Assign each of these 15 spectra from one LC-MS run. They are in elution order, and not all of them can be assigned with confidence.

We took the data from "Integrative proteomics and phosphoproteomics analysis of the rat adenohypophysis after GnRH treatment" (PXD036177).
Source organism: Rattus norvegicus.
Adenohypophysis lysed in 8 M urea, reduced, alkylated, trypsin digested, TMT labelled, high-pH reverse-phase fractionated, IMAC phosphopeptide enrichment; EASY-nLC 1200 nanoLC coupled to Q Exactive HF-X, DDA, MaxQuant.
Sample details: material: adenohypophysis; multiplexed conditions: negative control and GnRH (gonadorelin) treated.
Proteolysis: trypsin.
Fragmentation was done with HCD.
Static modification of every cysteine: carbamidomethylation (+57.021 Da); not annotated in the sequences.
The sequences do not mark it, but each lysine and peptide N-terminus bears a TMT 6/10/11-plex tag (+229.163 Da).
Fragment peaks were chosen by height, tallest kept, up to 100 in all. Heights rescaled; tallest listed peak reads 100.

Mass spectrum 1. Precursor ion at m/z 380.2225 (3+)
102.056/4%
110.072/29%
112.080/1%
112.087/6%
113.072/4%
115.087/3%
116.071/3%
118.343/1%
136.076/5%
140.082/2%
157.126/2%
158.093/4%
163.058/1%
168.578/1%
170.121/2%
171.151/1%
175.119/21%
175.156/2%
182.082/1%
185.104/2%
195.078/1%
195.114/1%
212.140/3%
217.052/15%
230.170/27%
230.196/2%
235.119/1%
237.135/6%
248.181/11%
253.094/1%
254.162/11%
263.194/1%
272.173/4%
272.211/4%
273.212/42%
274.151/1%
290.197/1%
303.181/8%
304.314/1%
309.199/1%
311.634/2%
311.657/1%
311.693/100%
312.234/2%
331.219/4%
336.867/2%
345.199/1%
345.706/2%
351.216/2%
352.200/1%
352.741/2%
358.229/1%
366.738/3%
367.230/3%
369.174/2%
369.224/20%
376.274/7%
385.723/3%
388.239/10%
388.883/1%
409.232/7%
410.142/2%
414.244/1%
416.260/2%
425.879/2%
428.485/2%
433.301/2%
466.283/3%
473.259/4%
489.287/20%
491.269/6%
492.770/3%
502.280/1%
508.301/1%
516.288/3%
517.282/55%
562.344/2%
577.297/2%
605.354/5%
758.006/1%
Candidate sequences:
1. TGEPRPPR 90%
Mods: only the fixed ones
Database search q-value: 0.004
From protein: WD repeat domain 46 (Wdr46, A0A8J8XQ12)
Protein positions: 81-88
Organism: Rattus norvegicus
Neutral mass: 1137.646 Da
Annotation:
311.693	y5 2+
517.282	b3
230.170	intact tag
175.119	y1
369.224	y3
489.287	a3
254.162	y2-H2O
388.239	b2
303.181	y5-NH3 2+
112.087	immonium R-NH3
605.354	y5-NH3
102.056	immonium E
158.093	y1-NH3
331.219	b1
272.173	y2
385.723	b5 2+
351.216	y3-H2O
352.200	y3-NH3
508.301	y4-NH3
195.114	int. PP

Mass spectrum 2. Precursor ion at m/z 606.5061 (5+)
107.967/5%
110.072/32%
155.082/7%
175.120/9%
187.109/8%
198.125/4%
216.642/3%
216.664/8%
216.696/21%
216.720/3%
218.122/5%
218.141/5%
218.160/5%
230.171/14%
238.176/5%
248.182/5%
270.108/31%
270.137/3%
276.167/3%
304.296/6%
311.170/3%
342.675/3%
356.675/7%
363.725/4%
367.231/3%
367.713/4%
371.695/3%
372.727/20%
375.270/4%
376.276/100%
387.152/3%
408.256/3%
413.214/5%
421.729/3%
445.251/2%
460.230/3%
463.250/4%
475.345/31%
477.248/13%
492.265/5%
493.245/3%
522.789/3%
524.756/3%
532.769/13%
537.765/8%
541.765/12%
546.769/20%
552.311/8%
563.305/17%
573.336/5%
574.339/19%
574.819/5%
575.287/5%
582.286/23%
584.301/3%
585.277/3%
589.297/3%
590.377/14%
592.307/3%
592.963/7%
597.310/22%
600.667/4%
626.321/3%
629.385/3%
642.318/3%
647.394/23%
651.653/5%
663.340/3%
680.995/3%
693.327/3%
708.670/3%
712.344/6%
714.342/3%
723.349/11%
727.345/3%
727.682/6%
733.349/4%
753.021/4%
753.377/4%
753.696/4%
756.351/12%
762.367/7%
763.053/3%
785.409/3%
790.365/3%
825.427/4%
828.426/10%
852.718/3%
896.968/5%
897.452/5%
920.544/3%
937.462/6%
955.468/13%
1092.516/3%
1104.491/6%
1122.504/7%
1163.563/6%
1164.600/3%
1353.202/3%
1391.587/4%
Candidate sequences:
1. HQEETTHAPGQPLHCSTGSPGDVK 99%
Mods: only the fixed ones
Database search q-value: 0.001
Neutral mass: 3027.494 Da
Annotation:
376.276	y1
110.072	immonium H
475.345	y2
270.108	int. PGD
647.394	y4
582.286	b8 2+
546.769	b7 2+
372.727	y5 2+
590.377	y3
230.171	intact tag
955.468	b6
723.349	b11 2+
828.426	b13 2+
537.765	b7-H2O 2+
155.082	int. PG
762.367	b19 3+
937.462	b6-H2O
1163.563	b8
651.653	b15 3+
238.176	y2 2+
753.377	b4
733.349	b18 3+
363.725	y5-H2O 2+
629.385	y4-H2O
367.231	b1
387.152	int. QEE
1092.516	b7
714.342	b17 3+

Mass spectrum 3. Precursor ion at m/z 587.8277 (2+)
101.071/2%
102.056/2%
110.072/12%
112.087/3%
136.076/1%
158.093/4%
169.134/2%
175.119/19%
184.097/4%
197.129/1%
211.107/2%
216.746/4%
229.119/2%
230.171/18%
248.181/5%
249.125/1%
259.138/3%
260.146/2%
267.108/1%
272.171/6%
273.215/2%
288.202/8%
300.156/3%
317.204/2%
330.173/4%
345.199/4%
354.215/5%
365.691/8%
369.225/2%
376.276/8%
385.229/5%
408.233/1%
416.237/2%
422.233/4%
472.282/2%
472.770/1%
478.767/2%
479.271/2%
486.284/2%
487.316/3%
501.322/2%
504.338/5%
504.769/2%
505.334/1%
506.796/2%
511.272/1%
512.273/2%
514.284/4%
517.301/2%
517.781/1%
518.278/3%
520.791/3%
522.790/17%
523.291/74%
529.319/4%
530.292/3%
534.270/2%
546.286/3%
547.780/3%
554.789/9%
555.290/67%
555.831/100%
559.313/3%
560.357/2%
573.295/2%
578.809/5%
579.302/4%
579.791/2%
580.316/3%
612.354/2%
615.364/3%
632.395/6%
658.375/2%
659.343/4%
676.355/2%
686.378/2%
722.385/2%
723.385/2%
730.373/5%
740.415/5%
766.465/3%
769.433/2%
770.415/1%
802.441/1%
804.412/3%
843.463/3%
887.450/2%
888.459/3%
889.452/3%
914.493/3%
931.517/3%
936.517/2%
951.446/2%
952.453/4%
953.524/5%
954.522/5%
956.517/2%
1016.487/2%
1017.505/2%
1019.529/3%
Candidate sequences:
1. DALM[+15.9949]QPVR 70%
2. something else 30%
Neutral mass: 1173.641 Da
Annotation:
555.831	precursor-CH4SO 2+
175.119	y1
230.171	intact tag
740.415	b5-CH4SO
354.215	y3-NH3
345.199	b1
529.319	b3
158.093	y1-NH3
804.412	b5
112.087	immonium R-NH3
317.204	a1
416.237	b2
101.071	immonium Q
612.354	b4-CH4SO
501.322	a3
676.355	b4

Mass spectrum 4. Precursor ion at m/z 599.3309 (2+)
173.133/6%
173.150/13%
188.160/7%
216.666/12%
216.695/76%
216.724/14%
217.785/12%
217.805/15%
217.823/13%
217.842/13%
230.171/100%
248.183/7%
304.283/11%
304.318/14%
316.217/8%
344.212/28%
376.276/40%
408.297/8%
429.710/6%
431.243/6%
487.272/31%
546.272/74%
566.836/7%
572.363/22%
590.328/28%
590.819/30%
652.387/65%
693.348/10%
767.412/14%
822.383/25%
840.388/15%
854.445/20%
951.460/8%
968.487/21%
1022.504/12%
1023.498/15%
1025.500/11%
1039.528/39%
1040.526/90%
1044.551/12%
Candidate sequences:
1. NSDLNIHR 30%
2. something else 70%
Neutral mass: 1196.647 Da
Annotation:
230.171	intact tag
546.272	b3
652.387	y5
590.819	precursor-NH3 2+
590.328	precursor-H2O 2+
344.212	b1
854.445	y7
767.412	y6
316.217	a1
431.243	b2

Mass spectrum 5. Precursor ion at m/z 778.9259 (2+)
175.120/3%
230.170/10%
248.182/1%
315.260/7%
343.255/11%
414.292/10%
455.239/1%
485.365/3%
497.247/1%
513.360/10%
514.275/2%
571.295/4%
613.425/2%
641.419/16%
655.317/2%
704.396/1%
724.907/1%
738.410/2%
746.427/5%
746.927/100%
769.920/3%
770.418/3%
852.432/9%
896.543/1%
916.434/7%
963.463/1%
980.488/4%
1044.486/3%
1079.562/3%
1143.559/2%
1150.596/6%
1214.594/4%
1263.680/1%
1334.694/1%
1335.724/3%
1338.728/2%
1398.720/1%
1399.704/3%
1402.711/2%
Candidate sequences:
1. IAVQPGTM[+15.9949]GPQGR 99%
Mods: oxidation on M8
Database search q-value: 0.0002
From protein: Collagen type IV alpha 2 chain (Col4a2, F1M6Q3)
Protein positions: 1392-1404
Organism: Rattus norvegicus
Neutral mass: 1555.837 Da
Annotation:
746.927	precursor-CH4SO 2+
641.419	b4
343.255	b1
230.170	intact tag
513.360	b3
414.292	b2
852.432	y9-CH4SO
916.434	y9
315.260	a1
1150.596	y12-CH4SO
1214.594	y12
980.488	y10-CH4SO
485.365	a3
175.120	y1
1079.562	y11-CH4SO
770.418	precursor-NH3 2+
769.920	precursor-H2O 2+
1044.486	y10
613.425	a4
514.275	y5
1143.559	y11
497.247	y5-NH3
896.543	b7

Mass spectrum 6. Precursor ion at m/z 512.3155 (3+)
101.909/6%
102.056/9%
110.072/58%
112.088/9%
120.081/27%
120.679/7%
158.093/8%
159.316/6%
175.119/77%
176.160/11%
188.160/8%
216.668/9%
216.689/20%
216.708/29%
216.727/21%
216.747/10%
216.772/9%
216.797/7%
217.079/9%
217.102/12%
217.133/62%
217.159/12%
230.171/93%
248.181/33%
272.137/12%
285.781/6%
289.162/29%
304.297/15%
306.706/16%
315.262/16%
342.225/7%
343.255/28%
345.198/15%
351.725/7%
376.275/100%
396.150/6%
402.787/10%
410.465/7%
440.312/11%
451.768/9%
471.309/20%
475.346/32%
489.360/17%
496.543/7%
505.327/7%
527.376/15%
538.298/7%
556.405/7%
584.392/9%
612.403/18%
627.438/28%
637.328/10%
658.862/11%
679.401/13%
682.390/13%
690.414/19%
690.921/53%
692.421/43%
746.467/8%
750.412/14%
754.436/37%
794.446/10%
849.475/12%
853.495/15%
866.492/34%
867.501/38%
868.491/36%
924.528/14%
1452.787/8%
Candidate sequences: no peptide assigned
Neutral mass: 1533.925 Da

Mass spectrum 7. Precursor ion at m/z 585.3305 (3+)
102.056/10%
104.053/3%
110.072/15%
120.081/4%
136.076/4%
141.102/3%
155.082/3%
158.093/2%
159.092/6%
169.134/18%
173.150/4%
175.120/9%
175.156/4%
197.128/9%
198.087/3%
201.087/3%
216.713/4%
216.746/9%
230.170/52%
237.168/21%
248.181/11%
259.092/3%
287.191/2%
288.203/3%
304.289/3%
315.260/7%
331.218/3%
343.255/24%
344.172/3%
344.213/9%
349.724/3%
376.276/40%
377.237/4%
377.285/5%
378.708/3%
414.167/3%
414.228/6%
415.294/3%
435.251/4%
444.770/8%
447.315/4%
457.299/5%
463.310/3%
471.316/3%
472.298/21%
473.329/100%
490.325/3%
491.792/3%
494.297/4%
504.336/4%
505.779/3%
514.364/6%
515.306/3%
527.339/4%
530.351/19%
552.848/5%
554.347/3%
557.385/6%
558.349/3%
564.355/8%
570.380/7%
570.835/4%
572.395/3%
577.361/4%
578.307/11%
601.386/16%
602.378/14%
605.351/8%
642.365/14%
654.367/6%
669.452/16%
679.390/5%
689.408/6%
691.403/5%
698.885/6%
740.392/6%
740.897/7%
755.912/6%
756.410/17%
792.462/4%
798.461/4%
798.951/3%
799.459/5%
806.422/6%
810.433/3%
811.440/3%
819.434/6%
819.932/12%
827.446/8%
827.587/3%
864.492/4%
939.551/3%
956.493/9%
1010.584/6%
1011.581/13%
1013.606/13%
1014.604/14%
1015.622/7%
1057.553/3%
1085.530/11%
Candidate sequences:
1. IPSDNAEEPVPK 99%
Mods: only the fixed ones
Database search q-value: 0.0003
From protein: Activity-dependent neuroprotector homeobox protein (Adnp, Q9JKL8)
Protein positions: 903-914
Organism: Rattus norvegicus
Neutral mass: 1752.970 Da
Annotation:
473.329	y2
230.170	intact tag
376.276	y1
343.255	b1
237.168	y2 2+
756.410	b5
669.452	y4
642.365	b4
1085.530	b8
102.056	immonium E
956.493	b7
827.446	b6
315.260	a1
527.339	b3
572.395	y3

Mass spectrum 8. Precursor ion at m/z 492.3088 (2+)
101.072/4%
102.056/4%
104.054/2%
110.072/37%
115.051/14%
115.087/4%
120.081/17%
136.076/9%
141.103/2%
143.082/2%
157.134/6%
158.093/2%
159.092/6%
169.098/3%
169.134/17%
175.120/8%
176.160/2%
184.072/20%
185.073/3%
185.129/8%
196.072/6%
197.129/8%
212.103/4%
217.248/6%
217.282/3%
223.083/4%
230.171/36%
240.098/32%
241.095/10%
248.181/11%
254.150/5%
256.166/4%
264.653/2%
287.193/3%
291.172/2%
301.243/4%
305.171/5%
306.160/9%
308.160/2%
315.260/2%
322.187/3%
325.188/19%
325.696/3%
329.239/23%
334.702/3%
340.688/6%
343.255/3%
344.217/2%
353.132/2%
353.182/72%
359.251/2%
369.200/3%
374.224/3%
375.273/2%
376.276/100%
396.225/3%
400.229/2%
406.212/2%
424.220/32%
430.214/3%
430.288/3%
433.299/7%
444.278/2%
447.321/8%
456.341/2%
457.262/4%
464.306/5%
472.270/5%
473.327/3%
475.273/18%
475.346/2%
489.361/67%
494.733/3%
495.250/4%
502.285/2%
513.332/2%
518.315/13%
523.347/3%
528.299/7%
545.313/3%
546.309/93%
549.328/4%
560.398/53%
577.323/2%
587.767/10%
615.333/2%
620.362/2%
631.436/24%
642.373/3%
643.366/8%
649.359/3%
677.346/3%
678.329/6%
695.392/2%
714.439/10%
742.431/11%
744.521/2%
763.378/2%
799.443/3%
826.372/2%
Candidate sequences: no reliable match
Neutral mass: 982.603 Da

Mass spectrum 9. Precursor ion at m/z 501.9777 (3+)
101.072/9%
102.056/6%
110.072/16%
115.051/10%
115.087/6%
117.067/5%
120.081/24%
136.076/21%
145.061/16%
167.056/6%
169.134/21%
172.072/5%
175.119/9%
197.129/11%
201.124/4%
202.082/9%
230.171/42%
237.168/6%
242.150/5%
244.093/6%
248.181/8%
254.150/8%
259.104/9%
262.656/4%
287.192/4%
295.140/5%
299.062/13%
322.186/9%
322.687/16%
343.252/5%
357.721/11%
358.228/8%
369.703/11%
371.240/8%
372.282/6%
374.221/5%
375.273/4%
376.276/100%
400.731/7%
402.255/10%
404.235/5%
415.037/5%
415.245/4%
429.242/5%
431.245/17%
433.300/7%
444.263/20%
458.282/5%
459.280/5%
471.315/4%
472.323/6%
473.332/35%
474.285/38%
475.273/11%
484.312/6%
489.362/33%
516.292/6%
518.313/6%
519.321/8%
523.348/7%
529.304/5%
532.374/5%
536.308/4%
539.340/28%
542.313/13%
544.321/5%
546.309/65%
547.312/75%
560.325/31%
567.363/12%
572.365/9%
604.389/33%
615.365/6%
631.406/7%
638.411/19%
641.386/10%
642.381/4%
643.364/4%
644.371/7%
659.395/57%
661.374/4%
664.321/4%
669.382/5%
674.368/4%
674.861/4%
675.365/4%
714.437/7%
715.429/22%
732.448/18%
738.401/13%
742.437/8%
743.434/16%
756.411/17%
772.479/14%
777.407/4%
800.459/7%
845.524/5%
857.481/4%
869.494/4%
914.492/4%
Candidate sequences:
1. QTTVIQDLK 99%
Mods: only the fixed ones
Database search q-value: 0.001
From protein: Early endosome antigen 1 (Eea1, A0A8I6AIN6)
Protein positions: 350-358
Organism: Rattus norvegicus
Neutral mass: 1502.911 Da
Annotation:
376.276	y1
659.395	b4
230.171	intact tag
489.362	y2
604.389	y3
560.325	b3
732.448	y4
772.479	b5
542.313	b3-H2O
357.721	y4-H2O 2+
641.386	b4-H2O
101.072	immonium Q
358.228	b1
714.437	y4-H2O
459.280	b2
845.524	y5
Probably co-isolated: DVPQSIVYK, 3+, precursor 502.97. Ions: y2 539.340, y3 638.411, b4 669.382, b5 756.411, b6 869.494

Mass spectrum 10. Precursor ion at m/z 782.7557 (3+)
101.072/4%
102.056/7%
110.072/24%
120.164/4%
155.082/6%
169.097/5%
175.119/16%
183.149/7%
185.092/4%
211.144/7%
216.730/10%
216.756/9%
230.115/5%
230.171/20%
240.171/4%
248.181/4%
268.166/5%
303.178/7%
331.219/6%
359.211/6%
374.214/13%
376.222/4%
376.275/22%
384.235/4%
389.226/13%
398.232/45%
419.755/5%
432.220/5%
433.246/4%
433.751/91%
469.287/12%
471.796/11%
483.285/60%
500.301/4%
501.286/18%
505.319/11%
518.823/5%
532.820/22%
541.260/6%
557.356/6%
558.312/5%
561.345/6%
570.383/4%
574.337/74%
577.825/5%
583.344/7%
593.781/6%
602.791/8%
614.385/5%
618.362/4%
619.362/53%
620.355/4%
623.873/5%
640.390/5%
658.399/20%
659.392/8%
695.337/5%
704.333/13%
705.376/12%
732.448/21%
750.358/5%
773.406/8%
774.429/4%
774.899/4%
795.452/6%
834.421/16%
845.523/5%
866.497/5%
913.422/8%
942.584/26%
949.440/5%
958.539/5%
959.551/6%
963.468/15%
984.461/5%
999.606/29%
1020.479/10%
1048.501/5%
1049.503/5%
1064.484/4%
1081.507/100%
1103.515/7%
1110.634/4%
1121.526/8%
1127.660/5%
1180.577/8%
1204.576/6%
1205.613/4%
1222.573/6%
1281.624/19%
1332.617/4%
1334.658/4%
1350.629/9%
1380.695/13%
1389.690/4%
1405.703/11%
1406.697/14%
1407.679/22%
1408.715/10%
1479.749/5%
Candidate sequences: unassigned
Neutral mass: 2345.245 Da

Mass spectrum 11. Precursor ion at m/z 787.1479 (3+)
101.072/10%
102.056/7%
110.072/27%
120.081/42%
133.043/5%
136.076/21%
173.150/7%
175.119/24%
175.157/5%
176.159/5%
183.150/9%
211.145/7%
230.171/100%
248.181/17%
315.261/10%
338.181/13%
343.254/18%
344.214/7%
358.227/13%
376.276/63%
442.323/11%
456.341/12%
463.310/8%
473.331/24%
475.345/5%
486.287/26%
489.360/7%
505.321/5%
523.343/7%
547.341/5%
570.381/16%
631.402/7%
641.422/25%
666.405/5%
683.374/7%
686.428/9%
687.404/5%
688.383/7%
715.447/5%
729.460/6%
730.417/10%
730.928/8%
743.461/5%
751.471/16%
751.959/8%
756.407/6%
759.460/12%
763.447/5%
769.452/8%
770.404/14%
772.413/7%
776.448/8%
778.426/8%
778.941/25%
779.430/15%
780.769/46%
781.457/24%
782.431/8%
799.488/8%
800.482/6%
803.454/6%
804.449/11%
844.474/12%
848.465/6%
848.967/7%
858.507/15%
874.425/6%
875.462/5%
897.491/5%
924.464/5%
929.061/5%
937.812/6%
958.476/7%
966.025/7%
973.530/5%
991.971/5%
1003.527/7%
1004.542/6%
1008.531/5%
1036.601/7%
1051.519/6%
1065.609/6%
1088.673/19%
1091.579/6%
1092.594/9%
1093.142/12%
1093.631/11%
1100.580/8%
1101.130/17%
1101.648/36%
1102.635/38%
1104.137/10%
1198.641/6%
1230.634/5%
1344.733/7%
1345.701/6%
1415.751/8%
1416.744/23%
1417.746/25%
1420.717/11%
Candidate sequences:
1. KLAEEKDELLSQIR 90%
Mods: only the fixed ones
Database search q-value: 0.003
From protein: Leucine-rich repeat flightless-interacting protein 2 (Lrrfip2, Q4V7E8)
Protein positions: 288-301
Organism: Rattus norvegicus
Neutral mass: 2358.422 Da
Annotation:
230.171	intact tag
175.119	y1
781.457	precursor-NH3 3+
751.471	b7 2+
858.507	y7
1093.142	b13 2+
730.417	y10 2+
101.072	immonium Q
1036.601	b12 2+
102.056	immonium E
729.460	y6
973.530	y8
929.061	b10 2+

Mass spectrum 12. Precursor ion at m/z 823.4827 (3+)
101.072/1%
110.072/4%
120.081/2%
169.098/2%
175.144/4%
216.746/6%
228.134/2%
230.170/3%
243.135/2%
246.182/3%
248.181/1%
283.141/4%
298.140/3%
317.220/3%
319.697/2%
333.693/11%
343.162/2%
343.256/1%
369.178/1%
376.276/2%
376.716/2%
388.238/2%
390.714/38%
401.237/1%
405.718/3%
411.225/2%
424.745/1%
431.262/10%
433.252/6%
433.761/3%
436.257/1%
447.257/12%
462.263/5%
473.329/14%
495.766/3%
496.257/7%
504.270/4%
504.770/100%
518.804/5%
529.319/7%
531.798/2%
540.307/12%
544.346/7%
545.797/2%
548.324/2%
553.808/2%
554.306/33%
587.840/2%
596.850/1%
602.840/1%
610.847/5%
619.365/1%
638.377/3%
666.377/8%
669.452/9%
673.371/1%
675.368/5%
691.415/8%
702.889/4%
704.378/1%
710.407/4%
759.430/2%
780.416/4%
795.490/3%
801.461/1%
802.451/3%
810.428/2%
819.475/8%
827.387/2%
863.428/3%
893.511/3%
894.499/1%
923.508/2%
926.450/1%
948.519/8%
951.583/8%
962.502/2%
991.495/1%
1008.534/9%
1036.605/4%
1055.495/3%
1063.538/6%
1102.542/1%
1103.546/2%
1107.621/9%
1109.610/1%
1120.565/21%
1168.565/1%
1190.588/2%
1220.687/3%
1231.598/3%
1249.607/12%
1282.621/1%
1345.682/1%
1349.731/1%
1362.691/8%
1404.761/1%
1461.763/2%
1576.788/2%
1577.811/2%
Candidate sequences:
1. NLESHLLAPAEIPGQPVPK 90%
Mods: only the fixed ones
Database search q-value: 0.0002
From protein: Eukaryotic translation initiation factor 4E nuclear import factor 1 (Eif4enif1, A0A8I6A9M0)
Protein positions: 525-543
Organism: Rattus norvegicus
Neutral mass: 2467.426 Da
Annotation:
473.329	y2
1107.621	b8
669.452	y4
951.583	y7
462.263	b6 2+
518.804	b7 2+
702.889	b11 2+
110.072	immonium H
1036.605	b7
230.170	intact tag
638.377	b10 2+
405.718	b5 2+
376.276	y1
810.428	b5
923.508	b6
759.430	b12 2+
101.072	immonium Q
673.371	b4
1404.761	b11
602.840	b9 2+

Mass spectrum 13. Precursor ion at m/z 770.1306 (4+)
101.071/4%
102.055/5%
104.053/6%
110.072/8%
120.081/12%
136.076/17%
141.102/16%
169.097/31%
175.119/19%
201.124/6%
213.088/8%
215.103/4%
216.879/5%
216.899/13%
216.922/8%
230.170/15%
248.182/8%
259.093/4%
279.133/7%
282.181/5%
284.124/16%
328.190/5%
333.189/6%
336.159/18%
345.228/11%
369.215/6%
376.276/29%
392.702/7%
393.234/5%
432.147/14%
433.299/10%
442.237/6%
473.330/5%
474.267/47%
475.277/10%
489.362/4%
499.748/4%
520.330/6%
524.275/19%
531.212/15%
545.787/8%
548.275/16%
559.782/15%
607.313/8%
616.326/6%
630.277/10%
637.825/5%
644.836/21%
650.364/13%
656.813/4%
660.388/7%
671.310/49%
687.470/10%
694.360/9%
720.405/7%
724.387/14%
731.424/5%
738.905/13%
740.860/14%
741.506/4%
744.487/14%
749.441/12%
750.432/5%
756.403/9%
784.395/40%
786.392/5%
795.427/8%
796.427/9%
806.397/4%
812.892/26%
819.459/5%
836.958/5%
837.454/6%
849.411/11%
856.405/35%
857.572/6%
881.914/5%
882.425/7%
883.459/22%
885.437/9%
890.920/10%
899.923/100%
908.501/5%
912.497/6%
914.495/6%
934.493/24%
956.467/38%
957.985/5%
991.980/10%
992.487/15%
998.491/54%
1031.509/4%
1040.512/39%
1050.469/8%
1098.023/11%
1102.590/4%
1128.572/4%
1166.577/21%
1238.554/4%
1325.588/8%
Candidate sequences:
1. YMM[+15.9949]IVDPAISSSGPAGSYRPYDEGLR 98%
Mods: oxidation on M3
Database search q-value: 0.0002
From protein: Lysosomal alpha-glucosidase (Gaa, Q6P7A9)
Protein positions: 438-463
Organism: Rattus norvegicus
Neutral mass: 3076.493 Da
Annotation:
899.923	y17 2+
998.491	b6
671.310	b3
474.267	y4
784.395	b4
1040.512	y20 2+
956.467	y18 2+
856.405	y16 2+
169.097	int. PA
812.892	y15 2+
934.493	b6-CH4SO
883.459	b5
1166.577	b8
175.119	y1
524.275	b2
136.076	immonium Y
284.124	int. DPA
141.102	int. PA-CO
992.487	y19 2+ iso1
230.170	intact tag
740.860	y13 2+
345.228	y3
849.411	y7
1098.023	y21 2+
890.920	y17-H2O 2+
991.980	y19 2+
756.403	a4
607.313	b3-CH4SO
213.088	int. DP
201.124	int. IS
104.053	immonium M
369.215	int. PAIS
393.234	b1
282.181	int. PAI
819.459	b5-CH4SO
102.055	immonium E
1031.509	y20-H2O 2+
656.813	y11 2+
215.103	int. VD
Probably co-isolated: VTM[+15.9949]NDEDMDTYVFAVGTR, 3+, precursor 770.36. Ions: y3 333.189, y6 650.364, b5 806.397, y8 912.497, b7 1050.469, y10 1128.572

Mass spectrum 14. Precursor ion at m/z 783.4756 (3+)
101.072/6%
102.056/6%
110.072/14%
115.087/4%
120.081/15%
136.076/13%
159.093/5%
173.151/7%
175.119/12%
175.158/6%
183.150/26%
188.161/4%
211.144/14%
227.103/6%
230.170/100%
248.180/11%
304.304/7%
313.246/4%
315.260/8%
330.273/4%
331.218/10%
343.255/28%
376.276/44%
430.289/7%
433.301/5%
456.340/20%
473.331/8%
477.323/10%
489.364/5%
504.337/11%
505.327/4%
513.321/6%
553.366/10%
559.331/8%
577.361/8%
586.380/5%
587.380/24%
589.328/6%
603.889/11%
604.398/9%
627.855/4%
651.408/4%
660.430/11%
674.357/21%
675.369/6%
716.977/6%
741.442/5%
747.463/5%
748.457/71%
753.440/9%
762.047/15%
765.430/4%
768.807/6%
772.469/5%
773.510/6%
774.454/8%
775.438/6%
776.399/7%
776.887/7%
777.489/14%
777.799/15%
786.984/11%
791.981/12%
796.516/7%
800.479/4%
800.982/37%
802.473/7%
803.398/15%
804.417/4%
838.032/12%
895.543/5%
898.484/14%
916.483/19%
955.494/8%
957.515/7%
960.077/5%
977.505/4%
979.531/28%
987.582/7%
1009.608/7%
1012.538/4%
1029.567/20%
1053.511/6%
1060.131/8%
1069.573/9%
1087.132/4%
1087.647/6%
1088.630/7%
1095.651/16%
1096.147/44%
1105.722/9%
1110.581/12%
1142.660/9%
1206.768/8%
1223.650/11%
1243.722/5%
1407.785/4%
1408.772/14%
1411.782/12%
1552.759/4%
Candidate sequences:
1. TVEDELLLTKPFQK 99%
Mods: only the fixed ones
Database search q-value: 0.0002
From protein: Protein FRA10AC1 homolog (Fra10ac1, Q5FVF1)
Protein positions: 27-40
Organism: Rattus norvegicus
Neutral mass: 2347.405 Da
Annotation:
230.170	intact tag
748.457	y4
376.276	y1
800.982	b10 2+
674.357	b4
1029.567	b7
916.483	b6
120.081	immonium F
777.799	precursor-NH3 3+
803.398	b5
898.484	b6-H2O
791.981	b10-H2O 2+
838.032	y10 2+
603.889	y6 2+
504.337	y2
660.430	y7 2+
331.218	b1
553.366	y5 2+
1142.660	b8
1105.722	y5
559.331	b3
1206.768	y6
430.289	b2
1009.608	y13 2+
773.510	y9 2+
716.977	y8 2+
101.072	immonium Q
102.056	immonium E
895.543	y11 2+
960.077	y12 2+
1243.722	b9
651.408	y3

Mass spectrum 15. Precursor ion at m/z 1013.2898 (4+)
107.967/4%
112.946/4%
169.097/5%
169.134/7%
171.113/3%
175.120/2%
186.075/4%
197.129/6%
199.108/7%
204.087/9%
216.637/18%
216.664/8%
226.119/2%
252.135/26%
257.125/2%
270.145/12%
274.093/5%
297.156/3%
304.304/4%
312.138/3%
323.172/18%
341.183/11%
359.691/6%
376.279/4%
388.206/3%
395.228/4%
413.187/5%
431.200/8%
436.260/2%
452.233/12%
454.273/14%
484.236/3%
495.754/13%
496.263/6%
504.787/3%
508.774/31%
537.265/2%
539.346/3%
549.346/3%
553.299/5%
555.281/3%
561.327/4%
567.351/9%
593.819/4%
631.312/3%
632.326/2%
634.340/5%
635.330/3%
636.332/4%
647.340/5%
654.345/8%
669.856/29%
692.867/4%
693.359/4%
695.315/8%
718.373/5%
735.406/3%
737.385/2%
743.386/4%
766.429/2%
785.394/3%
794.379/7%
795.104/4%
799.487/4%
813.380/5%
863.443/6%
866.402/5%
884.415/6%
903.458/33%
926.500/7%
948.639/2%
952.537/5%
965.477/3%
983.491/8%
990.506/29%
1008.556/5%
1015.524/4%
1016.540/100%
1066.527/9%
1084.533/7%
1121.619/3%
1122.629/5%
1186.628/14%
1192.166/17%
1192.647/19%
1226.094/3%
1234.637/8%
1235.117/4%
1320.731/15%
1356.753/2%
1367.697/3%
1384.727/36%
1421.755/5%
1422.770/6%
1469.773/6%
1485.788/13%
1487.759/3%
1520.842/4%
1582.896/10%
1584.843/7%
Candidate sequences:
1. AM[+15.9949]QAAGQIPATALLPTMTPDGLAVTPTPVPVVGSQM[+15.9949]TR 90%
Mods: oxidation on M2 and oxidation on M36
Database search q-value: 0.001
From protein: Splicing factor U2AF subunit (U2af2, F2Z3T9)
Protein positions: 109-146
Organism: Rattus norvegicus
Neutral mass: 4049.130 Da
Annotation:
1016.540	b8
1384.727	y13
903.458	b7
990.506	y9
252.135	int. PAT-H2O
1320.731	y13-CH4SO
1186.628	y11
1485.788	y14
495.754	y9 2+
270.145	int. PAT
341.183	int. PATA
1582.896	b14
567.351	int. PATALL
431.200	int. PTMT
695.315	y6
1234.637	y24 2+
1584.843	y15
794.379	y7
553.299	int. PDGLAV
952.537	b8-CH4SO
718.373	b5
1122.629	y11-CH4SO
647.340	b4
395.228	int. PTPV
743.386	y14 2+
593.819	y11 2+
692.867	y13 2+
1520.842	y15-CH4SO
635.330	y12-H2O 2+
1367.697	y13-NH3
257.125	int. AGQ
175.120	y1